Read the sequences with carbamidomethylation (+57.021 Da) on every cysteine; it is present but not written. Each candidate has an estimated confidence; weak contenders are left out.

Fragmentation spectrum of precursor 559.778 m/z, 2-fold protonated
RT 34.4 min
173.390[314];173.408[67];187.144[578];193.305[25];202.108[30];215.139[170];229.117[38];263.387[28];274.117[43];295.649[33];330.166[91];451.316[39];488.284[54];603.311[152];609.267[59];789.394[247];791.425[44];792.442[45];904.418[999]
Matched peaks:
m/z 488.28: y4
m/z 603.31: y5 +D
m/z 789.39: y6 +W
m/z 904.42: y7 +D
m/z 215.14: b2 +TL
m/z 330.17: b3 +D
m/z 187.14: a2
m/z 229.12: internal LD
Assignment: TLDWDQ(deam)LAR (0.95)
Elemental formula: C49H75N13O17 | Calculated mass: 1117.5404 Da | Protein match: Uncharacterized protein (FEAC_07730, A0A0D8FWN4) | Organism: Ferrimicrobium acidiphilum | Residues the ladder does not order: T1-L2, Q6-R9

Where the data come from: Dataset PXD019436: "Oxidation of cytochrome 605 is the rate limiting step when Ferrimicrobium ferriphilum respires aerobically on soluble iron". Species sampled: Ferrimicrobium acidiphilum DSM 19497. Recorded for this sample: run type: fraction series; strain: DSM 19497; material: cells; fraction: basic reverse phase fraction 07. Proteolysis was carried out with trypsin. Run on Orbitrap Fusion, fragmented with HCD.